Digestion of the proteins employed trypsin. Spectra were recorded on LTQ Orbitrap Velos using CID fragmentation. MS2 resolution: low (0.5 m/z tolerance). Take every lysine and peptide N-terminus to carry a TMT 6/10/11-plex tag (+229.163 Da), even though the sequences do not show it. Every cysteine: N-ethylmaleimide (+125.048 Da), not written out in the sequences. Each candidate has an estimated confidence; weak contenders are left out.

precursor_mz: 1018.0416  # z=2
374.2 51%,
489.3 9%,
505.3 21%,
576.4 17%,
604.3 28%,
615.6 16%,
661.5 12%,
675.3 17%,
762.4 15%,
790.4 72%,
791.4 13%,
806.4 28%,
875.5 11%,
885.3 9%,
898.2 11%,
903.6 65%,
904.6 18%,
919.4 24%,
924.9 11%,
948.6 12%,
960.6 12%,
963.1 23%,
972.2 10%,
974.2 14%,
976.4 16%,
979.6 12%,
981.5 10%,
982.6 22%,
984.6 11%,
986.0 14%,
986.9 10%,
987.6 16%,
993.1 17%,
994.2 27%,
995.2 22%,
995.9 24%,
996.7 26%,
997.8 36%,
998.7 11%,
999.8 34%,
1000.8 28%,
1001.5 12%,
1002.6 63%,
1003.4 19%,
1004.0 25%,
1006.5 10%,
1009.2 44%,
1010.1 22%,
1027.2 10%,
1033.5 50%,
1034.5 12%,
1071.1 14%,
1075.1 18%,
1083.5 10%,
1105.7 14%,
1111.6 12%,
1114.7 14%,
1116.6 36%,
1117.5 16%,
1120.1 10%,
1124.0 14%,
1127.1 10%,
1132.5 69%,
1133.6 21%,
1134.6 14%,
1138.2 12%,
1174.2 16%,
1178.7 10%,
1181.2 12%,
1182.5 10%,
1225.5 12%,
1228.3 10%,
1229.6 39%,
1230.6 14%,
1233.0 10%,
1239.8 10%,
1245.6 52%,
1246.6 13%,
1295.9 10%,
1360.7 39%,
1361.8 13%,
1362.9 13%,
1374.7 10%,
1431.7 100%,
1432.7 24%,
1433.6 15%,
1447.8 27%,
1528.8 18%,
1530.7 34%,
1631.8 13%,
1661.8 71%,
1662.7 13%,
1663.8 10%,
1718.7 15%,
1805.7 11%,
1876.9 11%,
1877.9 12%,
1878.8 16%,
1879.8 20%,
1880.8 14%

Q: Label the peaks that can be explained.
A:
374.2,y3+
489.3,y4+
505.3,b3+
604.3,b4+
675.3,y6+
762.4,a6+
790.4,b6+
791.4,b6+ isotope
806.4,y7+
875.5,a7+
903.6,b7+
904.6,b7+ isotope
919.4,y8+
1002.6,b8+
1003.4,b8+ isotope
1009.2,parent-H2O++
1033.5,y9+
1034.5,y9+ isotope
1116.6,b9+
1117.5,b9+ isotope
1132.5,y10+
1133.6,y10+ isotope
1229.6,b10+
1230.6,b10+ isotope
1245.6,y11+
1246.6,y11+ isotope
1360.7,b11+
1361.8,b11+ isotope
1374.7,y12+
1431.7,y13+
1432.7,y13+ isotope
1447.8,b12+
1528.8,b13-H2O+
1530.7,y14+
1631.8,y15+
1661.8,b14+
1662.7,b14+ isotope
1718.7,y16+

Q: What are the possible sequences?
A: SSTVGEIVNLMSVDAQR
Confidence in the match: 99%

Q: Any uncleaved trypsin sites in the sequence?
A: It has none.

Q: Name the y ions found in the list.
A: y3, y4, y6, y7, y8, y9, y10, y11, y12, y13, y14, y15 and y16.

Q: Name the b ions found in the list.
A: b3, b4, b6, b7, b8, b9, b10, b11, b12 and b14.